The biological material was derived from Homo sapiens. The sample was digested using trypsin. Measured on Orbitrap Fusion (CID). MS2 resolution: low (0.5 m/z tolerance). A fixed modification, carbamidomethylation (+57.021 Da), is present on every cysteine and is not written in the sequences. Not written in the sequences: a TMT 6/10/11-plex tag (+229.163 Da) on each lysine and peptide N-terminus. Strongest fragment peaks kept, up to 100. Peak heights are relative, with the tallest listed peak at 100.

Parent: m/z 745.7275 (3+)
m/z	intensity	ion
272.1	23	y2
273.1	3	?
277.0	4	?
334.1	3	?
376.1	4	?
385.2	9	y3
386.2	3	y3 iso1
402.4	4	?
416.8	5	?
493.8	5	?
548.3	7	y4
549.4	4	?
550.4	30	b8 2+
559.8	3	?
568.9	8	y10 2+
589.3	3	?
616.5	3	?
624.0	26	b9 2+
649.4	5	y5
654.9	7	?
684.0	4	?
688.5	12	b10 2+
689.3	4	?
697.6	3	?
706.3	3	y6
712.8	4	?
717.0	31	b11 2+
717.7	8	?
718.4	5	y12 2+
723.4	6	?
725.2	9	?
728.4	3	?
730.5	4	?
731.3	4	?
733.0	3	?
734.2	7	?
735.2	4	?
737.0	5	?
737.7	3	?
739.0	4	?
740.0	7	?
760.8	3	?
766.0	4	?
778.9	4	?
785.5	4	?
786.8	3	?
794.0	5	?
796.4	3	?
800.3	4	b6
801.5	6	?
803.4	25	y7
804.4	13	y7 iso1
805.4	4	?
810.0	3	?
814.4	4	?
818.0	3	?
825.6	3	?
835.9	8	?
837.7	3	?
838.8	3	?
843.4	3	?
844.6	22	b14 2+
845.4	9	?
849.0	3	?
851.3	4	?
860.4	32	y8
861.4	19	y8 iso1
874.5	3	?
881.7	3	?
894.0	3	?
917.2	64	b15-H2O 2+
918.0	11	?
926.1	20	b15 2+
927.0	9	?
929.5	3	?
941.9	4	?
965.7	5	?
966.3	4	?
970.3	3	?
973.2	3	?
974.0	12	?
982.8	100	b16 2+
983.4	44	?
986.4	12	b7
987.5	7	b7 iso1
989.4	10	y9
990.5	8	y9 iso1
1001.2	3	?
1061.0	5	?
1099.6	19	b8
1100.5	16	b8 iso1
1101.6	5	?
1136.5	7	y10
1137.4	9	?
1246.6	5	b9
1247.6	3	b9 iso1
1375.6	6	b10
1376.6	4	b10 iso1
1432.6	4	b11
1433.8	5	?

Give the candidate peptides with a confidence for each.
VVAGDEWLFEGPGTYIPR
Reliability: firm, 99%
Alternative assignments: none

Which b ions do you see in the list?
b6, b7, b8, b9, b10, b11, b14, b15 and b16.

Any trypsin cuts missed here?
No site was missed.

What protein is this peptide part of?
Major vault protein (MVP, Q14764), residues 137 to 154.

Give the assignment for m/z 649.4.
mz=649.4; ion=y5; description=the last 5 residues (TYIPR), charge 1+